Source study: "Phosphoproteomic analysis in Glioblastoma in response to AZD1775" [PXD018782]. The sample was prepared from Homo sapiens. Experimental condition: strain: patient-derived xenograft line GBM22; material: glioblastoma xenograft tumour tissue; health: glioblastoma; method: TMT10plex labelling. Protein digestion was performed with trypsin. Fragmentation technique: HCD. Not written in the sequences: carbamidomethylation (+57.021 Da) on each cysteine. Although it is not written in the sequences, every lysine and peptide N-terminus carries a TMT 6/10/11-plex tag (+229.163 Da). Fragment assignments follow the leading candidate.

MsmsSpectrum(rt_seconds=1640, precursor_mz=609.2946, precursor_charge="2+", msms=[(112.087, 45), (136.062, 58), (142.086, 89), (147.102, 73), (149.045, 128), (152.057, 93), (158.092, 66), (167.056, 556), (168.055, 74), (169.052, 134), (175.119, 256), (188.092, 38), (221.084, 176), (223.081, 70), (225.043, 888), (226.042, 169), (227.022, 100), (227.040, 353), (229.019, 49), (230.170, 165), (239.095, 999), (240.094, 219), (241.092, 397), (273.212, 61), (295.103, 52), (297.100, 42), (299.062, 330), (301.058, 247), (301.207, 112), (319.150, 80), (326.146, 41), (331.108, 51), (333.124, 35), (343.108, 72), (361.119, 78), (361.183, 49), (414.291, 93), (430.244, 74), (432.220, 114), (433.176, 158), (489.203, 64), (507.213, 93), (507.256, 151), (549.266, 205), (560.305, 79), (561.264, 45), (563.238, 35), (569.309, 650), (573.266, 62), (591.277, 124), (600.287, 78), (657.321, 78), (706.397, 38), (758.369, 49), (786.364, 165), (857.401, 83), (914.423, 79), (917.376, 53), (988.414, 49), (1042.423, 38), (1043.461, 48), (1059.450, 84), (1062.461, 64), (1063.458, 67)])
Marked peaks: y1 +R 175.12 | y3 +GE 361.18 | y4 +A 432.22 | y5 +E 561.26 | y7 +LY(+79.97) 917.38 | b1 +A 301.21 | b2 +L 414.29 | b3 +Y(+79.97) 657.32 | b4 +E 786.36 | b5 +A 857.40 | b6 +G 914.42 | b7 +E 1043.46 | y1-NH3 158.09 | a1 273.21 | a4 758.37 | precursor-H3PO4++ 560.31 | precursor-H2O++ 600.29 | immonium R-NH3 112.09 | tag ion 230.17
Match: ALY(+79.97)EAGER [99%]
Modified residues: phosphorylation on Y3
Elemental formula: C47[13C]4H82N12[15N]O19P
Monoisotopic mass: 1216.5692 Da
Precursor mass error: +4.5 ppm
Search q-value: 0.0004
Protein match: Annexin A1 (ANXA1, P04083)
Location: 205-212
Organism: Homo sapiens
Order not shown by the fragments: none